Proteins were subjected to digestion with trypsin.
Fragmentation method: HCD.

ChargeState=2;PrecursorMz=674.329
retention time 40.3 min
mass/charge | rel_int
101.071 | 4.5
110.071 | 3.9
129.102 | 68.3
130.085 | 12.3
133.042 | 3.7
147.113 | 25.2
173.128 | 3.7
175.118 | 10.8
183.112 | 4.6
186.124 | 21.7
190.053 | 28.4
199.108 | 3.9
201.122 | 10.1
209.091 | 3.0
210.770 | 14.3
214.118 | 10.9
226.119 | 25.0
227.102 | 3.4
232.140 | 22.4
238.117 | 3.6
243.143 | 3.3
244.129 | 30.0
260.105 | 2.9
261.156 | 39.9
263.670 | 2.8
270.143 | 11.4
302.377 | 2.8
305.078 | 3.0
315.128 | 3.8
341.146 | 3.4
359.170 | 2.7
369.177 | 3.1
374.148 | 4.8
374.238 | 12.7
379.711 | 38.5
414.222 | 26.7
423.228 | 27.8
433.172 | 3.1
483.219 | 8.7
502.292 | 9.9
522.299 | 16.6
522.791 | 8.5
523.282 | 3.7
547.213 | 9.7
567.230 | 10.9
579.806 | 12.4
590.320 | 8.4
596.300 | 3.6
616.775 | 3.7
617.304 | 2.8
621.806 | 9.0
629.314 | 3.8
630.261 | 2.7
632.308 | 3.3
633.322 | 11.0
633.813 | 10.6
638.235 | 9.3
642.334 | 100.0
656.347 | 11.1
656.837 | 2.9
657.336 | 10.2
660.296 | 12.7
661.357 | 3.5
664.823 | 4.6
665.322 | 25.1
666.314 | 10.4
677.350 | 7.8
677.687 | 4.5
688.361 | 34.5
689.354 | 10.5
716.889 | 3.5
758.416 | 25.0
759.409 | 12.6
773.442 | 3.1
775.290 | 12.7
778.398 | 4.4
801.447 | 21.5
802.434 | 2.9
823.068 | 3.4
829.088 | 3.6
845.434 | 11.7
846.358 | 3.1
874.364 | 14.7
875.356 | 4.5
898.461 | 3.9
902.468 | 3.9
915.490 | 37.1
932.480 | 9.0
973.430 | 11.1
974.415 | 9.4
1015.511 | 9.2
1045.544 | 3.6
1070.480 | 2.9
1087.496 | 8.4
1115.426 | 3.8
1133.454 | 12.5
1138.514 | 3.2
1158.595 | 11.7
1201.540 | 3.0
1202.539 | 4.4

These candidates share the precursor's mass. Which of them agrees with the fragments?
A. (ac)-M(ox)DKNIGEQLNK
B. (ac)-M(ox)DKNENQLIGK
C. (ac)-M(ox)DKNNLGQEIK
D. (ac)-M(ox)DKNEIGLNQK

A
Ion matches (b and y): 20 for A, 11 for B, 11 for C and 13 for D.

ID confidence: almost certain
Ions assigned: y1 (147.11); y2 (261.16); y3 (374.24); y4 (502.29); y6 (688.36); y7 (801.45); y8 (915.49); y9^2 (522.30); y10 (1158.60); y10^2 (579.81); b1 (190.05); b2 (305.08); b3 (433.17); b4 (547.21); b5 (660.30); b6^2 (359.17); b7 (846.36); b8 (974.42); b9 (1087.50); b10 (1201.54); y1-H2O (129.10); y1-NH3 (130.09); y2-H2O (243.14); y2-NH3 (244.13); y8-NH3 (898.46); b3-CH4SO (369.18); b4-CH4SO (483.22); b5-CH4SO (596.30); b9-NH3 (1070.48); a5 (632.31); prec-CH4SO^2 (642.33); prec-H2O^2 (665.32); GEQ internal (315.13); imm Q (101.07); b10 13C (1202.54)